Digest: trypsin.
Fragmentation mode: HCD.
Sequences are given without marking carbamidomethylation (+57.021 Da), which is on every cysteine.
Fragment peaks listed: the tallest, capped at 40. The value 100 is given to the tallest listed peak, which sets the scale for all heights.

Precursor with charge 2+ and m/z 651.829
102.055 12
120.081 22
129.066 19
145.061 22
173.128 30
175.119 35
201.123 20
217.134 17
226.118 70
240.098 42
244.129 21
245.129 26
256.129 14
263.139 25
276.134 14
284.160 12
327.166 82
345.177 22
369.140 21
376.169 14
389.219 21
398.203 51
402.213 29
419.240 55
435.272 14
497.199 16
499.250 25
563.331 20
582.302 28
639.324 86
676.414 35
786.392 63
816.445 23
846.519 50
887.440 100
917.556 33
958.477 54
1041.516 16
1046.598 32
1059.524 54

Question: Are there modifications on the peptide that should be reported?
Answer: Yes, the peptide bears carbamylation on the N-terminus.

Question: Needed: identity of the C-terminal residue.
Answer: Arginine, i.e. R.

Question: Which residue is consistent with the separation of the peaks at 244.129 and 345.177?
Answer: gap=101.048; residue=threonine (T); residue mass=101.048

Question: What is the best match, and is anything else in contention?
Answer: [Carbamyl]-TVTATFGYPFR (prob. 0.99)

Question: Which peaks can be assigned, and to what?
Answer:
175.119 → y1
419.240 → y3
582.302 → y4
639.324 → y5
786.392 → y6
887.440 → y7
958.477 → y8
1059.524 → y9
145.061 → b1
244.129 → b2
345.177 → b3
402.213 → y3-NH3
1041.516 → y9-H2O
226.118 → b2-H2O
327.166 → b3-H2O
398.203 → b4-H2O
499.250 → b5-H2O
173.128 → int VT-CO
201.123 → int VT
217.134 → int PF-CO
245.129 → int PF
120.081 → Imm-F

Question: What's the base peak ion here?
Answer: That's y7 at m/z 887.440, in other words the last 7 residues (TFGYPFR), charge 1+.

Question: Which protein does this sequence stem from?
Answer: Synaptophysin-like protein 1 (SYPL1, Q16563), residues 73 to 83.

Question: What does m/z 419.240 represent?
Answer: The m/z 419.240 peak is y3, meaning the last 3 residues (PFR), charge 1+.